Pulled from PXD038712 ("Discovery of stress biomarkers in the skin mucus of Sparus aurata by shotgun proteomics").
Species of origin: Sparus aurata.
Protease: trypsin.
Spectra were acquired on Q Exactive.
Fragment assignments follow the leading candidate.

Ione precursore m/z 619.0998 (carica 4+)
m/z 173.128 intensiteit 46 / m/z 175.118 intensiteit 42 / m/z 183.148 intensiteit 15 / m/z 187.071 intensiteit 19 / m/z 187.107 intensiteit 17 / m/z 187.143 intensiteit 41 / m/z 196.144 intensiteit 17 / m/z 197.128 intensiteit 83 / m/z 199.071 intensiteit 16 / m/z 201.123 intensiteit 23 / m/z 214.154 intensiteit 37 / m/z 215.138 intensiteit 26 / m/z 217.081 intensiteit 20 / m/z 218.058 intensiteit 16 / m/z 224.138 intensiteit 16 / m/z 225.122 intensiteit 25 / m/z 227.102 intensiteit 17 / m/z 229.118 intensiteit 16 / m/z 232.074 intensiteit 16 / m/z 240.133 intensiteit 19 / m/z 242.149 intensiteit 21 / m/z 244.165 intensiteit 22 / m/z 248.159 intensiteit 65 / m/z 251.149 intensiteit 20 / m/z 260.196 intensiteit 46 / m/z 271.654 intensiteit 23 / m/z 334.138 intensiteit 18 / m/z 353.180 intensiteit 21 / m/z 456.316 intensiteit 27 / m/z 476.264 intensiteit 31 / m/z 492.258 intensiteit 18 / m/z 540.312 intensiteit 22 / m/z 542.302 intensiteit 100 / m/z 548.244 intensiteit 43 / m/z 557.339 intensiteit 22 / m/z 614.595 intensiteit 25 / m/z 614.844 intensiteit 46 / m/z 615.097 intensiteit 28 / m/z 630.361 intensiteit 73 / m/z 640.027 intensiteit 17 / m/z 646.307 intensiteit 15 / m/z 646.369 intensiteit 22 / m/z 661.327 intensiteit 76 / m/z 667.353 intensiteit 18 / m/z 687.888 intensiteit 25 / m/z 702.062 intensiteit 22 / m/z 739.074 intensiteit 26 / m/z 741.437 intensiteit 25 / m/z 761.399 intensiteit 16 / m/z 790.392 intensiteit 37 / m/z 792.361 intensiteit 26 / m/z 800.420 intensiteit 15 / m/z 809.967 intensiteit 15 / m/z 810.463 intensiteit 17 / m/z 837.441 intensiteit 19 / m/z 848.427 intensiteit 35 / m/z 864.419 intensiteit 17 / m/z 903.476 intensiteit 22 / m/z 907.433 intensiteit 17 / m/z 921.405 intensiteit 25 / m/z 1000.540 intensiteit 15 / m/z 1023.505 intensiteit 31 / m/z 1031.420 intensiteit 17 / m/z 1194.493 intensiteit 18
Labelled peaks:
* 214.15 = a2
* 224.14 = b2-18
* 225.12 = b2-17
* 242.15 = b2
* 260.20 = y2
* 353.18 = b3-17
* 456.32 = y4
* 540.31 = y15^3
* 614.60 = precursor-18^4
* 614.84 = precursor-17^4
* 615.10 = precursor-17^4+i
* 640.03 = y18^3
* 687.89 = b13^2
* 702.06 = y20^3
* 741.44 = y14^2
* 809.97 = y15^2
* 810.46 = y15^2+i
* 837.44 = b8-18
Shortlist:
1) QLQSVEGLHAIVVTDRDGVPVIK - good
Chemical formula: C109H185N31O34; Monoisotopic mass: 2472.3700 Da; Precursor error: +0.0 ppm; Backbone bonds with an ion: 8 of 22; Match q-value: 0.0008; From protein: Late endosomal/lysosomal adaptor, MAPK and MTOR activator 3 (LAMTOR3, A0A671X5M4); Residues: 12-34